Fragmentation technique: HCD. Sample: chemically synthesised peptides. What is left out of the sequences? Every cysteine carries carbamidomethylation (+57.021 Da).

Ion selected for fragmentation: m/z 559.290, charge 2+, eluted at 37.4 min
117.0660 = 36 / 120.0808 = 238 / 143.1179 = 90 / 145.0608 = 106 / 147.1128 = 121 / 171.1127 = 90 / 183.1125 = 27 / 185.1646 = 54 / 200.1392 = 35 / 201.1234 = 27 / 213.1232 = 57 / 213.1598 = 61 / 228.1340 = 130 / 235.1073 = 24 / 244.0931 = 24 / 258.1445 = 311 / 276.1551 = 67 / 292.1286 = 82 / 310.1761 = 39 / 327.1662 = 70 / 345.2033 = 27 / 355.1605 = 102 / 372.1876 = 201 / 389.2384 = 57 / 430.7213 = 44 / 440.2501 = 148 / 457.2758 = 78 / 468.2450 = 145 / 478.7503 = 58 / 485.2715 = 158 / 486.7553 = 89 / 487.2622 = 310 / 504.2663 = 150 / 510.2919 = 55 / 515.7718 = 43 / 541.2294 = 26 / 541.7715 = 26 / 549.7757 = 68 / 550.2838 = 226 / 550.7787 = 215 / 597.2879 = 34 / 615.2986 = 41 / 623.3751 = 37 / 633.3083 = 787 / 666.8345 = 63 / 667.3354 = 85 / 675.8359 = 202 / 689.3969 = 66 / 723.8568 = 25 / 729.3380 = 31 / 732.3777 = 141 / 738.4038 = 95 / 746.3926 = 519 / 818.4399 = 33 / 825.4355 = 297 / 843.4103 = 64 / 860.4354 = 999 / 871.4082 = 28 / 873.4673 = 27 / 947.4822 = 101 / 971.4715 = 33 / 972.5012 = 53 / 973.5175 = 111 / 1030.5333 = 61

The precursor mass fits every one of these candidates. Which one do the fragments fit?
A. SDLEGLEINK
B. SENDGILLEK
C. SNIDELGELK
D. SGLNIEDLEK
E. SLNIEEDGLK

Best fit: D
b and y ions matched: 5 for A, 7 for B, 6 for C, 18 for D and 5 for E.

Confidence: 99%
Fragment assignments:
ion	m/z
a2	117.0660
int GL-CO	143.1179
b2	145.0608
y1	147.1128
int GL	171.1127
int LN-CO	200.1392
int LN	228.1340
b3	258.1445
y2	276.1551
b4-NH3	355.1605
b4	372.1876
y3	389.2384
y7++	430.7213
a5	457.2758
b5-NH3	468.2450
y8-NH3++	478.7503
b5	485.2715
y8++	487.2622
y4	504.2663
y9++	515.7718
precursor-H2O++	550.2838
precursor-NH3++	550.7787
b6-NH3	597.2879
y5-H2O	615.2986
y5	633.3083
b7	729.3380
y6	746.3926
y7-NH3	843.4103
y7	860.4354
b9	971.4715
y8	973.5175
y9	1030.5333